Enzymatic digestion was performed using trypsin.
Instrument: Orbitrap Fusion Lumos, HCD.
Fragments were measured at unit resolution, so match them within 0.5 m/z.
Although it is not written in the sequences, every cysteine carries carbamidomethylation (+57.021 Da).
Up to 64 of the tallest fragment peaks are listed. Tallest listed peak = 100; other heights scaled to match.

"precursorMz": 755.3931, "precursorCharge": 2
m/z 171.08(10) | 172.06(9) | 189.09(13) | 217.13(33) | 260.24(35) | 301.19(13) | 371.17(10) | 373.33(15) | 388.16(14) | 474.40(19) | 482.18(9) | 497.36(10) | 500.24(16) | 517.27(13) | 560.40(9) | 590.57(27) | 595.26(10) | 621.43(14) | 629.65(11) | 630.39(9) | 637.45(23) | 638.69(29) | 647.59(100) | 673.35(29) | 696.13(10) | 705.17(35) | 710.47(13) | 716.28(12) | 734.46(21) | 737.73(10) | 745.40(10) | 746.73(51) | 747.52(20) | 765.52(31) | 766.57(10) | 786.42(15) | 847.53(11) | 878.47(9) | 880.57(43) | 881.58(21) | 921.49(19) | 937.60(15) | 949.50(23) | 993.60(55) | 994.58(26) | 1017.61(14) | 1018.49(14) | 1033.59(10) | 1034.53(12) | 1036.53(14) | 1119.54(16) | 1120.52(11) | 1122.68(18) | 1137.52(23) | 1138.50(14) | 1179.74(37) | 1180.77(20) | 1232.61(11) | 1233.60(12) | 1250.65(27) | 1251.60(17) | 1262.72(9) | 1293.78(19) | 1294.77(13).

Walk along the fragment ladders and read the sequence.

From precursor m/z 755.3931 and charge 2+, the neutral mass comes to 1508.772 Da.

The y series is read from the C-terminus and starts from water plus a proton (19.018):
y2 260.24: +241.22 = a gap that may be K/Q + L/I (this step gives no order)
y3 373.33: +113.09 = L/I
y4 474.40: +101.07 = T
y5 637.45: +163.05 = Y
y6 765.52: +128.07 = K/Q
y7 880.57: +115.05 = D
y8 993.60: +113.03 = L/I
y9 1122.68: +129.08 = E
y10 1179.74: +57.06 = G
y11 1293.78: +114.04 = N
MH+ exceeds the last y ion by 216.00, corresponding to a gap that may be D + T, or E + S (this step gives no order)

b ladder, starting at 1.007 for a proton, read from the N-terminus:
b2 217.13: +216.12 = a gap that may be D + T, or E + S (this step gives no order)
b4 388.16: +171.03 = a gap that may be G + N (this step gives no order)
b5 517.27: +129.11 = E
b6 630.39: +113.12 = L/I
b7 745.40: +115.01 = D
b9 1036.53: +291.13 = a gap that may be C(+57.02) + M, or K/Q + Y (this step gives no order)
b10 1137.52: +100.99 = T
b11 1250.65: +113.13 = L/I
Whole peptide (MH+, less water) minus the last b ion: 241.12 = a gap that may be K/Q + L/I (this step gives no order)

Partial sequence: (216.12 Da)NGELD(K/Q)YTL(241.22 Da). L = Leu or Ile.

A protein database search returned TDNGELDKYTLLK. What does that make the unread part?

216.12: TD, 216.075 by calculation
241.22: LK, 241.179 by calculation
Calculated mass 1508.772 Da; observed 1508.772 Da.

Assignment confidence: confident
Assigned peaks: 189.09 is a2, 217.13 is b2, 260.24 is y2, 371.17 is b4-NH3, 373.33 is y3, 388.16 is b4, 474.40 is y4, 497.36 is y8(2+), 500.24 is b5-NH3, 517.27 is b5, 590.57 is y10(2+), 630.39 is b6, 637.45 is y5, 647.59 is y11(2+), 705.17 is y12(2+), 745.40 is b7, 746.73 is precursor-H2O(2+), 765.52 is y6, 766.57 is y6 isotope, 880.57 is y7, 881.58 is y7 isotope, 993.60 is y8, 994.58 is y8 isotope, 1018.49 is b9-H2O, 1036.53 is b9, 1119.54 is b10-H2O, 1122.68 is y9, 1137.52 is b10, 1138.50 is b10 isotope, 1179.74 is y10, 1180.77 is y10 isotope, 1232.61 is b11-H2O, 1233.60 is b11-NH3, 1250.65 is b11, 1251.60 is b11 isotope, 1293.78 is y11, 1294.77 is y11 isotope